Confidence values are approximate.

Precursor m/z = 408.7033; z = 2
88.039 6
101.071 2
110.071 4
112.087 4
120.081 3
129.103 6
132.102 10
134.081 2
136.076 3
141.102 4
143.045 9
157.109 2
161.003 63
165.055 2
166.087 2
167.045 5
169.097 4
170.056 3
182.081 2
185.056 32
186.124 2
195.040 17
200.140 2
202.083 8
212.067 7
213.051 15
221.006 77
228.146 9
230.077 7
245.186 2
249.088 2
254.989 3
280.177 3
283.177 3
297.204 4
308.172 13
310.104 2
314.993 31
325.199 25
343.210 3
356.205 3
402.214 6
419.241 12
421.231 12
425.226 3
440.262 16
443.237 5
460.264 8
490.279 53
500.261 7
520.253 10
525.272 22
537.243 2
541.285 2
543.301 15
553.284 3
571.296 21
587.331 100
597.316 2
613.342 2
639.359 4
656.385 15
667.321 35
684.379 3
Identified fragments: 88.04 a1; 112.09 imm R-17; 120.08 imm F; 166.09 y1; 202.08 a2; 212.07 b2-18; 213.05 b2-17; 230.08 b2; 310.10 b3-17; 325.20 PAR internal; 402.21 y3-17; 419.24 y3; 490.28 y4; 537.24 b5-17; 587.33 y5
Proposed peptide: DNPARPF
ID confidence: 98%
Alternatives: none in contention
Modifications: none; Calculated mass: 815.3926 Da; Matched intensity: 33%; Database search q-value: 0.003; Taxon: Caenorhabditis elegans; Observed mass: 815.392 Da; Residues whose order the peaks leave open: D1-N2, R5-P6

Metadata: The sample material stems from Caenorhabditis elegans. Sample conditions: strain: syp-4::ha(ie29); gfp::cosa-1(meIs8); genotype: HA-tagged SYP-4, GFP-tagged COSA-1; material: meiotic nuclei from germline; time: young adult (48 hours after L1); medium: peptone-enriched nematode growth medium with E. coli OP50; treatment: bait: anti-HA antibody (SYP-4::HA); extract: anti-HA immunoprecipitation, in-gel digestion. The peptides come from proteins digested with chymotrypsin.